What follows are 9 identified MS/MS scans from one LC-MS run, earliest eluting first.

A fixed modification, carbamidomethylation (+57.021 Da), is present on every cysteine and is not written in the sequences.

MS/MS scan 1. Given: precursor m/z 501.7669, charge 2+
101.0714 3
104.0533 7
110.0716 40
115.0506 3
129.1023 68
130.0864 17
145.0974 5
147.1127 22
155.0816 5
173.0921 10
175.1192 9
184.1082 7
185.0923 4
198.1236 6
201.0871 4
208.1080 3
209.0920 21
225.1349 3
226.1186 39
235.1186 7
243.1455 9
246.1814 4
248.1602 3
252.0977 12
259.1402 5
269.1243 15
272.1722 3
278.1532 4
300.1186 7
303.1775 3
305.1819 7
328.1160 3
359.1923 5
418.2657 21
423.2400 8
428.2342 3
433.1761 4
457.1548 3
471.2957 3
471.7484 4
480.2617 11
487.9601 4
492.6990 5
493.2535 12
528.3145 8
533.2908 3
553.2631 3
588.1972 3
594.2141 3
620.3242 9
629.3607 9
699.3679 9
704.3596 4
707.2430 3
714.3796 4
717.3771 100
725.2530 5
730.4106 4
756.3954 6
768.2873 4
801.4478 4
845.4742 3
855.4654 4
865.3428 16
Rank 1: [+43.0058]-NKPSDLGTK [near certain, 99%]
PTMs: carbamylation on the N-terminus; Mass error: +5.1 ppm
Fragment ions: 717.3771 is y7, 129.1023 is y1-H2O, 147.1127 is y1, 418.2657 is y4, 130.0864 is y1-NH3, 269.1243 is b2-NH3, 493.2535 is prec-NH3++, 699.3679 is y7-H2O, 620.3242 is y6, 423.2400 is y8++, 305.1819 is y3, 300.1186 is internal-PSD, 359.1923 is y7++, 533.2908 is y5, 248.1602 is y2, 845.4742 is y8

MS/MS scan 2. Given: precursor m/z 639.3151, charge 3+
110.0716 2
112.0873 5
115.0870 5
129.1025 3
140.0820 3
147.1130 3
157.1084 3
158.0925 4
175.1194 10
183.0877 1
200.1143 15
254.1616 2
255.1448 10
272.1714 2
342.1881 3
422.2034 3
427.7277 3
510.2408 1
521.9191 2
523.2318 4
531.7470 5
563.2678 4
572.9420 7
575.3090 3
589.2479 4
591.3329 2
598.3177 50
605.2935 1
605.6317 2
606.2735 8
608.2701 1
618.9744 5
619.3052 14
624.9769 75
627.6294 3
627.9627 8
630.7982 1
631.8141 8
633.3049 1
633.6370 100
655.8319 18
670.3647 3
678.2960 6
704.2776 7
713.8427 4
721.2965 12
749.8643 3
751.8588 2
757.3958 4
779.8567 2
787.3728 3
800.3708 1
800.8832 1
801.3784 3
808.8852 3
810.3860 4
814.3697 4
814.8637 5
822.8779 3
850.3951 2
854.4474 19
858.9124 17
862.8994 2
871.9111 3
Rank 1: [+43.0058]-RPGHDDGQRPSGGAAAAPR [near certain, 99%]
PTMs: carbamylation on the N-terminus; Mass error: +4.0 ppm
Fragment ions: 633.6370 is prec-NH3+++, 598.3177 is y13++, 854.4474 is y10, 655.8319 is y14++, 858.9124 is y18++, 200.1143 is b1, 721.2965 is b6, 255.1448 is y2-NH3, 175.1194 is y1, 606.2735 is b5, 572.9420 is y18+++, 704.2776 is b6-NH3, 112.0873 is imm R-NH3, 531.7470 is b9++, 523.2318 is b9-NH3++, 810.3860 is y17++, 589.2479 is b5-NH3, 757.3958 is y9, 158.0925 is y1-NH3, 814.3697 is b17-NH3++, 670.3647 is y8, 427.7277 is y10++, 787.3728 is b16++, 822.8779 is b17++, 801.3784 is y17-H2O++, 157.1084 is y1-H2O, 342.1881 is internal-GQR, 140.0820 is b2-H2O++, 272.1714 is y2, 110.0716 is imm H, 862.8994 is b18-NH3++, 850.3951 is y18-NH3++, 254.1616 is y2-H2O, 633.3049 is prec-H2O+++

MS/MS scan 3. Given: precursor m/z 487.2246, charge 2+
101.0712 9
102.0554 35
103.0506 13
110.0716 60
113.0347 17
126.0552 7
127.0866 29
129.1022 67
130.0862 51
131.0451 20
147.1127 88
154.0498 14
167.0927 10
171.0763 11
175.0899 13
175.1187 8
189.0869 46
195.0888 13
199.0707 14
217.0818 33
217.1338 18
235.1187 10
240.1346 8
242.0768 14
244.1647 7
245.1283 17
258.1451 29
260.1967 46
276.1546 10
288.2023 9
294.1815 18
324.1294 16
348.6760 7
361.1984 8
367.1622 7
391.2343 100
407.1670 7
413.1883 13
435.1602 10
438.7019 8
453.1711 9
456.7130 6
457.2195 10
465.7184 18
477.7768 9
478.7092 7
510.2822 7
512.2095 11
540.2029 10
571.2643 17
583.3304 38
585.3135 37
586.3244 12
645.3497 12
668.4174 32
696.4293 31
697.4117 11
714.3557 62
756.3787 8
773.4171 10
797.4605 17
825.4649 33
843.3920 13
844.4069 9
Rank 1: [+43.0058]-SEEGHPFK [near certain, 99%]
PTMs: carbamylation on the N-terminus; Mass error: +4.7 ppm
Fragment ions: 391.2343 is y3, 147.1127 is y1, 129.1022 is y1-H2O, 714.3557 is y6, 110.0716 is imm H, 130.0862 is y1-NH3, 585.3135 is y5, 102.0554 is imm E, 131.0451 is b1, 294.1815 is y2, 324.1294 is internal-EGH, 242.0768 is b2-H2O, 843.3920 is y7, 103.0506 is a1, 453.1711 is internal-EEGH, 478.7092 is prec-NH3++, 348.6760 is y6-H2O++, 510.2822 is y4-H2O

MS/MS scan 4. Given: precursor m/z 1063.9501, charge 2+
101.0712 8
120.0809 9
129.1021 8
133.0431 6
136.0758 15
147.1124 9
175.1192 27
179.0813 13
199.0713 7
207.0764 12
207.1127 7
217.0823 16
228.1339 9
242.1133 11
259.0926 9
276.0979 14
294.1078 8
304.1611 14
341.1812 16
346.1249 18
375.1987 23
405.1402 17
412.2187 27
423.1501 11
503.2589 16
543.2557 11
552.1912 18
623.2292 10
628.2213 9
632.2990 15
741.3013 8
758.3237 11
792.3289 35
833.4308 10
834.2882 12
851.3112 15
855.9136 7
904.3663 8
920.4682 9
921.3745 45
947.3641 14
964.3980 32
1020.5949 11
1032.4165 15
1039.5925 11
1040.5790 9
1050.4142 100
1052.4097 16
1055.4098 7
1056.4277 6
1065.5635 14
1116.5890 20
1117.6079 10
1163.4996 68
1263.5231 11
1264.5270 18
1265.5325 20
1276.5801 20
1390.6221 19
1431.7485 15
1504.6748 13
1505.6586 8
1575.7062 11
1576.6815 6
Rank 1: [+43.0058]-YSEEANNLIEECEQAER [near certain, 99%]
PTMs: carbamylation on the N-terminus; Mass error: -0.1 ppm
Fragment ions: 1050.4142 is y8, 1163.4996 is y9, 921.3745 is y7, 792.3289 is y6, 964.3980 is b8, 175.1192 is y1, 375.1987 is y3, 1276.5801 is y10, 1390.6221 is y11, 552.1912 is b4, 346.1249 is internal-SEE, 405.1402 is b3-H2O, 503.2589 is y4, 217.0823 is internal-SE, 632.2990 is y5, 136.0758 is imm Y, 851.3112 is b7, 276.0979 is b2-H2O, 304.1611 is y2, 947.3641 is b8-NH3, 1504.6748 is y12, 179.0813 is a1, 207.0764 is b1, 834.2882 is b7-NH3, 423.1501 is b3, 1575.7062 is y13, 623.2292 is b5, 259.0926 is internal-EE, 228.1339 is internal-NL, 294.1078 is b2, 101.0712 is imm Q, 199.0713 is internal-SE-H2O, 133.0431 is imm C(cam)

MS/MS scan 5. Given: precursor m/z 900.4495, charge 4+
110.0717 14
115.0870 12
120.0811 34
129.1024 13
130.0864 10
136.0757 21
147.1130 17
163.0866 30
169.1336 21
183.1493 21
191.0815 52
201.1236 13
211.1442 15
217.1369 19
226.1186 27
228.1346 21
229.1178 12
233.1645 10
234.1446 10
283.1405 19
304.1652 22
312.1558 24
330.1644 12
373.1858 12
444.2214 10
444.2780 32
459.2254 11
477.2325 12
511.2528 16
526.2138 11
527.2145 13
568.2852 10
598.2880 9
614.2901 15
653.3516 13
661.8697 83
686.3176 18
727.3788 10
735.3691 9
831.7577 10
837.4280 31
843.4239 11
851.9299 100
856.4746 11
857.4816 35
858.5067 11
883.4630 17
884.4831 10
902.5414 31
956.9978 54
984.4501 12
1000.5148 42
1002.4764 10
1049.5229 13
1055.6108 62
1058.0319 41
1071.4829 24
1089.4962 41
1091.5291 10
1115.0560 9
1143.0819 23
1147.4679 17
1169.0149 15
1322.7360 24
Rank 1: [+43.0058]-FLSAQSHSTSPQGLDSPLPLEGSGAHQVLHNESK [very likely, 90%]
PTMs: carbamylation on the N-terminus; Mass error: +6.7 ppm
Fragment ions: 851.9299 is y16++, 956.9978 is y18++, 191.0815 is b1, 1000.5148 is y19++, 1089.4962 is b10, 1058.0319 is y20++, 120.0811 is imm F, 837.4280 is y24+++, 163.0866 is a1, 226.1186 is internal-PQ, 1071.4829 is b10-H2O, 1143.0819 is y22++, 304.1652 is b2, 228.1346 is internal-QV, 183.1493 is internal-PL-CO, 283.1405 is internal-PQG, 686.3176 is b13++, 147.1130 is y1, 511.2528 is internal-PQGLD, 614.2901 is y5, 211.1442 is internal-PL, 110.0717 is imm H, 201.1236 is internal-LS, 129.1024 is y1-H2O, 1049.5229 is y20-NH3++, 229.1178 is internal-LD, 984.4501 is b9-H2O, 373.1858 is b3-H2O, 477.2325 is y4, 843.4239 is y16-NH3++, 459.2254 is y4-H2O, 444.2214 is b4-H2O, 727.3788 is y6, 234.1446 is y2, 568.2852 is y16+++, 130.0864 is y1-NH3, 598.2880 is internal-PQGLDS

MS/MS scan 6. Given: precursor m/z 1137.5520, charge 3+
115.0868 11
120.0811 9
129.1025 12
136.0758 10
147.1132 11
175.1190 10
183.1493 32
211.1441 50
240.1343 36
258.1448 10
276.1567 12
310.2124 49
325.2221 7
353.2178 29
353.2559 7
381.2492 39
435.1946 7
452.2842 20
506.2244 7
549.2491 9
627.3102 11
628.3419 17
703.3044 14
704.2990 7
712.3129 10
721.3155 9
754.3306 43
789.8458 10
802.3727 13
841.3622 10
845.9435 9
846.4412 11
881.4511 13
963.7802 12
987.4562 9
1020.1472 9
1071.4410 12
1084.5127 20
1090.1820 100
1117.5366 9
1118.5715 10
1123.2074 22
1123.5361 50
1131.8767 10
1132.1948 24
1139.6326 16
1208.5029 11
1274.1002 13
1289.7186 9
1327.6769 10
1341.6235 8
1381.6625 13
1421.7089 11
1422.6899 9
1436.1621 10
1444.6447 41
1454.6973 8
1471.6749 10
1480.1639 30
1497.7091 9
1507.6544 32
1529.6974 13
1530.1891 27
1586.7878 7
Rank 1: [+43.0058]-VPLVAPEDLRDDIIENAPTTHTEEYSGEEK [very likely, 90%]
PTMs: carbamylation on the N-terminus; Mass error: +5.3 ppm
Fragment ions: 1090.1820 is y29+++, 310.2124 is internal-PLV, 754.3306 is y13++, 1444.6447 is y25++, 381.2492 is internal-PLVA, 240.1343 is b2, 1507.6544 is y13, 1480.1639 is y26++, 353.2178 is b3, 1530.1891 is y27++ M+1, 452.2842 is b4, 1529.6974 is y27++, 1274.1002 is y22++, 129.1025 is y1-H2O, 1071.4410 is y9, 276.1567 is y2, 1208.5029 is y10, 147.1132 is y1, 115.0868 is a1, 846.4412 is b8-H2O, 1471.6749 is y26-NH3++, 712.3129 is y6, 841.3622 is y7, 258.1448 is y2-H2O, 136.0758 is imm Y, 789.8458 is y14++, 1436.1621 is y25-NH3++, 1131.8767 is prec-NH3+++, 549.2491 is y5, 1422.6899 is b25-H2O++, 1341.6235 is b24-NH3++, 325.2221 is a3

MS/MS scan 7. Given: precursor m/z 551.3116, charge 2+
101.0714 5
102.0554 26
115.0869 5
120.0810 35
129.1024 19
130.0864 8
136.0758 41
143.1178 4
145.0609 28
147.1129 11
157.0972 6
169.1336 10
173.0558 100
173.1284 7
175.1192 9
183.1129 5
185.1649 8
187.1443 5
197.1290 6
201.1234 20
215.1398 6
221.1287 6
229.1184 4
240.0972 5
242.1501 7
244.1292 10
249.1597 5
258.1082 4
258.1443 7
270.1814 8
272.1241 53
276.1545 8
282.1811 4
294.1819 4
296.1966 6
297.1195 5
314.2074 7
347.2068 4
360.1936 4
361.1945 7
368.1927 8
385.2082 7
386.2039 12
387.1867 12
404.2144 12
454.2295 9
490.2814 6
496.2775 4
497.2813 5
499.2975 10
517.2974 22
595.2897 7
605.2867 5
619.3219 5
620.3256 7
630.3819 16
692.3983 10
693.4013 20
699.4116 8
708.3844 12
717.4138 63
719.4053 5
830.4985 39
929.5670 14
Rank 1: [+43.0058]-EVLSLLQEK [near certain, 99%]
PTMs: carbamylation on the N-terminus; Mass error: +0.8 ppm
Fragment ions: 173.0558 is b1, 717.4138 is y6, 272.1241 is b2, 830.4985 is y7, 145.0609 is a1, 102.0554 is imm E, 517.2974 is y4, 201.1234 is internal-LS, 129.1024 is y1-H2O, 630.3819 is y5, 929.5670 is y8, 404.2144 is y3, 387.1867 is y3-NH3, 386.2039 is y3-H2O, 147.1129 is y1, 244.1292 is a2, 454.2295 is b4-H2O, 276.1545 is y2, 130.0864 is y1-NH3, 242.1501 is internal-LQ, 173.1284 is internal-LS-CO, 314.2074 is internal-LSL, 258.1443 is y2-H2O, 385.2082 is b3, 296.1966 is internal-LSL-H2O, 183.1129 is internal-LS-H2O, 240.0972 is internal-QE-H2O, 101.0714 is imm Q, 258.1082 is internal-QE

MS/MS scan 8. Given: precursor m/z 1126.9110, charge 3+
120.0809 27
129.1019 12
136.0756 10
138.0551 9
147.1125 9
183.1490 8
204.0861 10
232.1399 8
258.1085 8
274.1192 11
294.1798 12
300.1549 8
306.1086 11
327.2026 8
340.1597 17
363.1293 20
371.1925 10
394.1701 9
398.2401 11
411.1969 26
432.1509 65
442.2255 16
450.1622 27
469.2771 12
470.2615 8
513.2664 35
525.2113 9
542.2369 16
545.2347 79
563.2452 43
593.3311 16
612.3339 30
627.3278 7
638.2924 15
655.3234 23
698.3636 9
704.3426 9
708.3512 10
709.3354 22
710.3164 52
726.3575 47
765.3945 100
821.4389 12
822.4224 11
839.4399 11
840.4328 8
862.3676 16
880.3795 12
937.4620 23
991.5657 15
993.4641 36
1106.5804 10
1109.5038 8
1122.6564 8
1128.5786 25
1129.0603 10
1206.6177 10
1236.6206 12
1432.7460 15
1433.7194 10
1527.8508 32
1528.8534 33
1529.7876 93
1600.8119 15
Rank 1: [+43.0058]-DFGSIFSTLLPGANAMLAPPEGQTVLDGLEFK [very likely, 90%]
PTMs: carbamylation on the N-terminus; Mass error: +7.6 ppm
Fragment ions: 765.3945 is y14++, 1529.7876 is y14, 545.2347 is b5-H2O, 432.1509 is b4-H2O, 710.3164 is b6, 563.2452 is b5, 993.4641 is b9-H2O, 120.0809 is imm F, 450.1622 is b4, 411.1969 is internal-PGANA, 363.1293 is b3, 340.1597 is internal-PGAN, 593.3311 is y5, 542.2369 is internal-PGANAM, 1432.7460 is y13, 1600.8119 is y15, 821.4389 is y7, 129.1019 is y1-H2O, 294.1798 is y2, 880.3795 is b8-H2O, 306.1086 is b2, 708.3512 is y6, 1206.6177 is y11, 147.1125 is y1, 300.1549 is internal-GLE

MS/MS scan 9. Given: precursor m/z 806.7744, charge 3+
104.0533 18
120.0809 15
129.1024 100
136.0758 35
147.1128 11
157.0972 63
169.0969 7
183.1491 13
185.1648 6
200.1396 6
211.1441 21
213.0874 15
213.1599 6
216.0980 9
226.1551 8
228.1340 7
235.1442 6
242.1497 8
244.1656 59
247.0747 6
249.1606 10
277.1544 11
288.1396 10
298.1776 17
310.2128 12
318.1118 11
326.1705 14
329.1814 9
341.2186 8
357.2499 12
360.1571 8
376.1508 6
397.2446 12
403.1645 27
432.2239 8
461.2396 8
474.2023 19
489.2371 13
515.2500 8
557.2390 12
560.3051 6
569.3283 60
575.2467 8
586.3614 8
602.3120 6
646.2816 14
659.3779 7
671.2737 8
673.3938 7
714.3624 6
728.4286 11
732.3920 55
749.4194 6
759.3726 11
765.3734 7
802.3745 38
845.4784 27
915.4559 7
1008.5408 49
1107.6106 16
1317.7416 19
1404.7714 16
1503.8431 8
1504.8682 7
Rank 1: [+43.0058]-IMDATNILVSPLVYLYPDIPK [near certain, 99%]
PTMs: carbamylation on the N-terminus; Mass error: +4.0 ppm
Fragment ions: 129.1024 is a1, 157.0972 is b1, 569.3283 is y5, 244.1656 is y2, 732.3920 is y6, 1008.5408 is y8, 802.3745 is b7, 136.0758 is imm Y, 845.4784 is y7, 403.1645 is b3, 211.1441 is internal-PL, 474.2023 is b4, 1317.7416 is y11, 104.0533 is imm M, 298.1776 is internal-SPL, 1107.6106 is y9, 1404.7714 is y12, 213.0874 is internal-PD, 326.1705 is internal-PDI, 183.1491 is internal-PL-CO, 489.2371 is internal-LYPD, 557.2390 is b5-H2O, 397.2446 is internal-LVSP, 357.2499 is y3, 310.2128 is internal-PLV, 147.1128 is y1, 318.1118 is internal-MDA, 277.1544 is internal-YL, 288.1396 is b2, 249.1606 is internal-YL-CO, 216.0980 is internal-TN, 329.1814 is internal-TNI, 671.2737 is b6-H2O, 226.1551 is y2-H2O, 1503.8431 is y13, 575.2467 is b5, 341.2186 is internal-NIL, 586.3614 is internal-PLVYL, 659.3779 is y11++, 228.1340 is internal-NI, 915.4559 is b8, 213.1599 is internal-LV, 247.0747 is internal-MD, 749.4194 is internal-PLVYLY, 200.1396 is internal-NI-CO, 376.1508 is internal-YPD, 185.1648 is internal-LV-CO

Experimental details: Organism: Homo sapiens. Sample details: material: cell line; strain: SNU119. Enzymatic digestion was performed using trypsin. Precursors were fragmented using HCD.